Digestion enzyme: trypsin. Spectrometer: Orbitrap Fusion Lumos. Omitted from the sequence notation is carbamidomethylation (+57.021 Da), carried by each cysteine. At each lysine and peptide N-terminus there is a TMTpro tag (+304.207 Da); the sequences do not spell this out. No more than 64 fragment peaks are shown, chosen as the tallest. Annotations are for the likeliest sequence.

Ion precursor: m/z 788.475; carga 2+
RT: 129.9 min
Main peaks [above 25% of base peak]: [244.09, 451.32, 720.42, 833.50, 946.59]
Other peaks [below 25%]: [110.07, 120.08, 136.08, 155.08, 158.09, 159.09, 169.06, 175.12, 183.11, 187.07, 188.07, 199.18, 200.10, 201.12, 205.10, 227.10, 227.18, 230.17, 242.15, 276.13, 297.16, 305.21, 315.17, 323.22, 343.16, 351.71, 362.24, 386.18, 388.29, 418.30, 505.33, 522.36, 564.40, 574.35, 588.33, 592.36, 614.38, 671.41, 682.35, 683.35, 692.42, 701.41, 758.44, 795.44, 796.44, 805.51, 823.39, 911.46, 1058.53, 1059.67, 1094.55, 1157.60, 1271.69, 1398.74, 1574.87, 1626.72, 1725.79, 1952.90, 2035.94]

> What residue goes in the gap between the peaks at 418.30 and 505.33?
The match is serine (S): gap 87.03, residue mass 87.03.

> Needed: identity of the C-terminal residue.
Residue: tryptophan (W).

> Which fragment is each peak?
205.10 (y1 +W) | 276.13 (y2 +A) | 418.30 (b1 +L) | 505.33 (b2 +S) | 592.36 (b3 +S) | 720.42 (b4 +Q) | 833.50 (b5 +L) | 946.59 (b6 +I) | 1059.67 (b7 +L) | 386.18 (y3-H2O) | 574.35 (b3-H2O) | 692.42 (a4) | 805.51 (a5) | 159.09 (immonium W) | 305.21 (whole tag)

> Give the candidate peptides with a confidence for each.
LSSQLILLQAW (firm, 99%)

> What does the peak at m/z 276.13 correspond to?
Identity of m/z 276.13: y2 - the last 2 residues (AW), charge 1+.